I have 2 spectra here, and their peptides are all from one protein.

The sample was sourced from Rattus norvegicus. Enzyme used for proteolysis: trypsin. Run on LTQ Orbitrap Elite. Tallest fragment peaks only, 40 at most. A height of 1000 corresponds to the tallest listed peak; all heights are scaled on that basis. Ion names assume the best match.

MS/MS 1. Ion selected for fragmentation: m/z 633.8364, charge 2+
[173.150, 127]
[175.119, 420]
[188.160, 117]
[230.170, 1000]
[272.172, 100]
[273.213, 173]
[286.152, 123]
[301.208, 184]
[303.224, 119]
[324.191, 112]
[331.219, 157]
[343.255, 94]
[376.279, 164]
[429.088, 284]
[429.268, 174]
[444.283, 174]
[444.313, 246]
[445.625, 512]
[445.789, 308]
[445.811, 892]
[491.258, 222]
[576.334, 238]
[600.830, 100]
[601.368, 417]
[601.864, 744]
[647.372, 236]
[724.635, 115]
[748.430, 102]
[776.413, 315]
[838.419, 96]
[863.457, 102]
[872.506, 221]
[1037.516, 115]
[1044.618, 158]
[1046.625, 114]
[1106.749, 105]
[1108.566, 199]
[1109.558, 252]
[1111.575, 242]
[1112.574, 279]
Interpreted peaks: 175.119 -> y1 +R; 491.258 -> y4 +STQ; 838.419 -> y7 +FAE; 301.208 -> b1 +(tmt)-A; 429.268 -> b2 +Q; 576.334 -> b3 +F; 647.372 -> b4 +A; 776.413 -> b5 +E; 863.457 -> b6 +S; 286.152 -> y2-NH3; 273.213 -> a1; 230.170 -> cleaved tag
Leading candidate: (tmt)-AQFAESTQR
Certainty: firm, 99%

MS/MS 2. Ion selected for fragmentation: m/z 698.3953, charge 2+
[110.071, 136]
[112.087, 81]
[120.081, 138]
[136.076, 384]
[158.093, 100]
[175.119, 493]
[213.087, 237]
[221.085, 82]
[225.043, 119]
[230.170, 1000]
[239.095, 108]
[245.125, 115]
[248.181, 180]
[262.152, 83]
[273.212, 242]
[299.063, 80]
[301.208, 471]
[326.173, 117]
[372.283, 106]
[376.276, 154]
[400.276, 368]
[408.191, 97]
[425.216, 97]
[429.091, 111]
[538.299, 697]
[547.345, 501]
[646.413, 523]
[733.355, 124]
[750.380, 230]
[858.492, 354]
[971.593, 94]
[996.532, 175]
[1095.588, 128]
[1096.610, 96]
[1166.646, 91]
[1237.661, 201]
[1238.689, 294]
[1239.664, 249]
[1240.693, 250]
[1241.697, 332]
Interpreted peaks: 175.119 -> y1 +R; 262.152 -> y2 +S; 425.216 -> y3 +Y; 538.299 -> y4 +I; 750.380 -> y6 +PD; 1095.588 -> y9 +VFV; 301.208 -> b1 +(tmt)-A; 400.276 -> b2 +V; 547.345 -> b3 +F; 646.413 -> b4 +V; 858.492 -> b6 +PD; 158.093 -> y1-NH3; 245.125 -> y2-NH3; 408.191 -> y3-NH3; 733.355 -> y6-NH3; 273.212 -> a1; 372.283 -> a2; 213.087 -> int PD; 326.173 -> int PDI; 112.087 -> imm. R-NH3; 120.081 -> imm. F; 136.076 -> imm. Y; 230.170 -> cleaved tag
Leading candidate: (tmt)-AVFVPDIYSR
Certainty: firm, 99%

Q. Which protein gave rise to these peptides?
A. E3 UFM1-protein ligase 1 (Ufl1, B2GV24).

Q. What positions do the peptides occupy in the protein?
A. AQFAESTQR (18-26), AVFVPDIYSR (242-251).

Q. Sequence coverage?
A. A total of 19 of 793 residues (2%).